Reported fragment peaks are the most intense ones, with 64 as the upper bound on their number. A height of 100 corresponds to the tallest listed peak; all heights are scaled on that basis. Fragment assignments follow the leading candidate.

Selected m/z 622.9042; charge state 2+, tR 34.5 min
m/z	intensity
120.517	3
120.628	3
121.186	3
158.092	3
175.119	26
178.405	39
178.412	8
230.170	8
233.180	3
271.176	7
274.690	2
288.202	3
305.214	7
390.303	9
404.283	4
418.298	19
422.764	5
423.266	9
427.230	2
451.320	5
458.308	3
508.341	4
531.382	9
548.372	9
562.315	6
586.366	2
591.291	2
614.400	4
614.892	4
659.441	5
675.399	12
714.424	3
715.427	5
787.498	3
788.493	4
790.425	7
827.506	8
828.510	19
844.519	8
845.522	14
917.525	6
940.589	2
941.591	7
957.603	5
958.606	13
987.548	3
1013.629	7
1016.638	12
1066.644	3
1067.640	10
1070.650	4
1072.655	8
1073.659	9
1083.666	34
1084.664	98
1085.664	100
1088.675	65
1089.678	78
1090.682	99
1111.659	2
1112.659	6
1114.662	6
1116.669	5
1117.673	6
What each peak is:
175.119 y1 +R
288.202 y2 +I
458.308 y4 +GL
586.366 y5 +Q
714.424 y6 +Q
827.506 y7 +I
418.298 b1 +(tmtpro)-I
531.382 b2 +I
659.441 b3 +Q
787.498 b4 +Q
844.519 b5 +G
957.603 b6 +L
158.092 y1-NH3
271.176 y2-NH3
390.303 a1
305.214 cleaved tag
Best candidate: (tmtpro)-IIQQGLIR
Confidence in the match: high, 90%
Molecular formula: C50[13C]7H102N14[15N]2O14 | Mass error: +0.1 ppm | Intensity explained: 14% | Bonds covered: 7 of 7 | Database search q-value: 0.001 | Protein: Transcriptional repressor p66-alpha (GATAD2A, Q86YP4) | Location: 286-293 | Protein's organism: Homo sapiens | Observed mass: 1243.794 Da | Order not shown by the fragments: none

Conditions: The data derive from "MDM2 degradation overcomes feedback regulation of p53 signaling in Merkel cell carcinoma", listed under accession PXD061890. The sample was sourced from Homo sapiens. Enzyme: trypsin. Data were collected with HCD fragmentation on Orbitrap Fusion Lumos.